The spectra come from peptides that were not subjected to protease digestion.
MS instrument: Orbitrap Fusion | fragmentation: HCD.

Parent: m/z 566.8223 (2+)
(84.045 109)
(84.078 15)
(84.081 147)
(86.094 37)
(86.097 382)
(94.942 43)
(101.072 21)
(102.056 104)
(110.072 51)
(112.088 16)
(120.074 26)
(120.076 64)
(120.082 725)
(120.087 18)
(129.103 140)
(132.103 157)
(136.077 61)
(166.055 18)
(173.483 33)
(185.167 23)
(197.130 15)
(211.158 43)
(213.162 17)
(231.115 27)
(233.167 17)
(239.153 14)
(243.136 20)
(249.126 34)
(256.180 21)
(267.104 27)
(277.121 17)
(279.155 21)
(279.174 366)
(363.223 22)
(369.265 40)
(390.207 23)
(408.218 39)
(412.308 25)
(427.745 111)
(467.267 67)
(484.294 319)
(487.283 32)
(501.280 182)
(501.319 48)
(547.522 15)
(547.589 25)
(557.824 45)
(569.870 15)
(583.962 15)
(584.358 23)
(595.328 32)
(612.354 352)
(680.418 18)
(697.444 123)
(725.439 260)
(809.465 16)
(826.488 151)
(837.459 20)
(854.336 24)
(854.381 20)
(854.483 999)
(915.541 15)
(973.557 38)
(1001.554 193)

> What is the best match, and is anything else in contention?
RVLDQIEFL, 0.99

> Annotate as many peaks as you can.
  84.045 immonium E-H2O
  86.097 immonium L/I
  101.072 immonium Q
  102.056 immonium E
  112.088 immonium R-NH3
  120.082 immonium F
  132.103 y1+
  185.167 internal VL-CO
  213.162 internal VL
  239.153 b2-NH3+
  243.136 internal IE
  249.126 internal EF-CO
  256.180 b2+
  277.121 internal EF
  279.174 y2+
  363.223 b6++
  369.265 b3+
  390.207 y3-H2O+
  408.218 y3+
  427.745 b7++
  467.267 b4-NH3+
  484.294 b4+
  501.280 b8++
  557.824 parent-H2O++
  584.358 a5+
  595.328 b5-NH3+
  612.354 b5+
  697.444 a6+
  725.439 b6+
  826.488 a7+
  837.459 b7-NH3+
  854.483 b7+
  973.557 a8+
  1001.554 b8+